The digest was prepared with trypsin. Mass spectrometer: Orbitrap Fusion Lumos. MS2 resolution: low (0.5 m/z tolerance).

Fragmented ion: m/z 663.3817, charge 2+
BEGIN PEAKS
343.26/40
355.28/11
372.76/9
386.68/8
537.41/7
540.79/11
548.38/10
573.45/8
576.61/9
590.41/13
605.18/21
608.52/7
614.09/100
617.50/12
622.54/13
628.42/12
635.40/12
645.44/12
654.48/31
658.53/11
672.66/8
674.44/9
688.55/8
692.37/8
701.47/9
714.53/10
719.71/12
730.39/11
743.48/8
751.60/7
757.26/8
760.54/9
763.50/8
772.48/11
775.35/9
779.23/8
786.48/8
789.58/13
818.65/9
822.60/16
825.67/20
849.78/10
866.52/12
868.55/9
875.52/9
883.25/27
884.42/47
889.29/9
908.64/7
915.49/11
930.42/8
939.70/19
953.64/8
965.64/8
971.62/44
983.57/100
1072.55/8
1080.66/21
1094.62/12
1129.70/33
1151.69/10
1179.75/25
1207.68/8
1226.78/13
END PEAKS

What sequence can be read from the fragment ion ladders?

The precursor's neutral mass is 1324.749 Da, given m/z 663.3817 and charge 2+.

Start at 19.018 (water plus a proton) and follow the y series from the C-terminus:
y 343.26: +324.24 = an unread stretch
y 971.62: +628.36 = an unread stretch
y 1072.55: +100.93 = T
y 1129.70: +57.15 = G
y 1226.78: +97.08 = P
Spacing between the final y ion and MH+: 98.98 = V

b series read N-terminus first; origin at a proton (1.007):
b 355.28: +354.27 = an unread stretch
b 868.55: +513.27 = an unread stretch
b 983.57: +115.02 = D
b 1080.66: +97.09 = P
b 1179.75: +99.09 = V
From the end of the b ladder to the whole peptide (MH+, less water): 128.00 = K/Q

These singly charged ions give only part of the sequence: VPGT<gap 513.27>DPV(K/Q).

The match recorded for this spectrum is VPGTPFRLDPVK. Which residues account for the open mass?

PFRL weighs 513.306, for the gap of 513.27.
Its calculated mass is 1324.750 Da, and the precursor gives 1324.749.

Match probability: 99%
Matched peaks: y3 at 343.26; b4 at 355.28; y11++ at 614.09; precursor-H2O++ at 654.48; b8 at 868.55; y8-H2O at 953.64; b9-H2O at 965.64; y8 at 971.62; b9 at 983.57; y9 at 1072.55; b10 at 1080.66; y10 at 1129.70; a11 at 1151.69; b11 at 1179.75; y11 at 1226.78